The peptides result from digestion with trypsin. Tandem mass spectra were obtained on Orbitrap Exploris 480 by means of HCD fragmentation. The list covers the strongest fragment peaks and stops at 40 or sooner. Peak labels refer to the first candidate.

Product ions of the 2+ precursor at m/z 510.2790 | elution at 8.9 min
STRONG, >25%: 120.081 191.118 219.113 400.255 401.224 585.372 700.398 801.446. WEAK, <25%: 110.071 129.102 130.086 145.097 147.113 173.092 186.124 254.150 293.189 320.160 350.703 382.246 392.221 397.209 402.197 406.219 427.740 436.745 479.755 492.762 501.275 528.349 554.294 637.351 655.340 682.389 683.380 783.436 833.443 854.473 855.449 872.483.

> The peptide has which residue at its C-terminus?
Lysine, written K.

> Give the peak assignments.
147.113	y1 +K
400.255	y4 +PGV
528.349	y5 +K
585.372	y6 +G
293.189	y6²⁺
700.398	y7 +N(deam)
350.703	y7²⁺
801.446	y8 +T
401.224	y8²⁺
872.483	y9 +A
436.745	y9²⁺
219.113	b2 +FA
320.160	b3 +T
129.102	y1-H2O
130.086	y1-NH3
382.246	y4-H2O
783.436	y8-H2O
392.221	y8-H2O²⁺
854.473	y9-H2O
427.740	y9-H2O²⁺
191.118	a2
501.275	precursor-H2O²⁺
145.097	int AT-CO
173.092	int AT
186.124	int GK
254.150	int PGV
402.197	int TN(deam)GK
120.081	imm F

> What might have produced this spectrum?
FATN(deam)GKPGVK
How sure: secure, 99%
Other possibilities: none found

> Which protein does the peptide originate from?
Pyruvate flavodoxin/ferredoxin oxidoreductase domain protein (Amuc_0799, B2UQ98), residues 1031 to 1040.

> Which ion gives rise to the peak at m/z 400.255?
The identity of the m/z 400.255 peak is y4: the last 4 residues (PGVK), charge 1+.

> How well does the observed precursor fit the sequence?
The m/z should be 510.2796 in theory, so the error is -1.3 ppm.

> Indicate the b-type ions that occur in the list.
b2 and b3.